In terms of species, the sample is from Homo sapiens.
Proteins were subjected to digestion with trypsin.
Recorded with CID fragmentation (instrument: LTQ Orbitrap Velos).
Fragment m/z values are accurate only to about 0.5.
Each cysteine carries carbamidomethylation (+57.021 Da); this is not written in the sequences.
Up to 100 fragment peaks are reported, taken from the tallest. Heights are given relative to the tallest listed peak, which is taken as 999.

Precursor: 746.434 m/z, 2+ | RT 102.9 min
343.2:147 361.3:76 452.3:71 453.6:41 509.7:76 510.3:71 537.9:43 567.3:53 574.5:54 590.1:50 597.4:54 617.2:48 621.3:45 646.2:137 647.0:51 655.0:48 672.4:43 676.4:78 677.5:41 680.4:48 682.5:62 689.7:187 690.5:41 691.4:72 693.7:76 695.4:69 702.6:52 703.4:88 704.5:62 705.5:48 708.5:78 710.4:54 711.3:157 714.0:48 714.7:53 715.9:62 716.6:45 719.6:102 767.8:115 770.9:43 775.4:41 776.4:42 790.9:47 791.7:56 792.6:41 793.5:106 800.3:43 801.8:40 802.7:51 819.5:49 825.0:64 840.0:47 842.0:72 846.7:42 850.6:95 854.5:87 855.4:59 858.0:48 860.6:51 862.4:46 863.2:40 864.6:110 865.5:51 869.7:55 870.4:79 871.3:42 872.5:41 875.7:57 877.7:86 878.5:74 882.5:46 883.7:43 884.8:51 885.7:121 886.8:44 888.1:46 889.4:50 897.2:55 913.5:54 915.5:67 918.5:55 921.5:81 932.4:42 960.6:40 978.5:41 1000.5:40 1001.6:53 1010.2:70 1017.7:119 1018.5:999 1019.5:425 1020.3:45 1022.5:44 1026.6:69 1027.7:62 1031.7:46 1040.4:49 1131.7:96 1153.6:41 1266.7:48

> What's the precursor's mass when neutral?
Using (m/z − 1.00728) × 2, the mass is 1490.853 Da.

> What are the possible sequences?
#1 LSCLPAFK[+8.0142]DLIAK[+8.0142] (prob. 0.99)

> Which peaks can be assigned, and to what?
| m/z | ion |
|---|---|
| 343.2 | b_3-H2O or y_6-H2O(2+) |
| 452.3 | y_4 |
| 567.3 | y_5 |
| 646.2 | y_11(2+) |
| 689.7 | y_12(2+) |
| 703.4 | y_6 |
| 850.6 | y_7 |
| 921.5 | y_8 |
| 1001.6 | y_9-NH3 |
| 1018.5 | y_9 |
| 1019.5 | y_9 M+1 |
| 1022.5 | b_9-H2O |
| 1131.7 | y_10 |
| 1153.6 | b_10 |
| 1266.7 | b_11 |

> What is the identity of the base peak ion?
The annotation at m/z 1018.5 is y_9, which stands for the last 9 residues (PAFKDLIAK), charge 1+.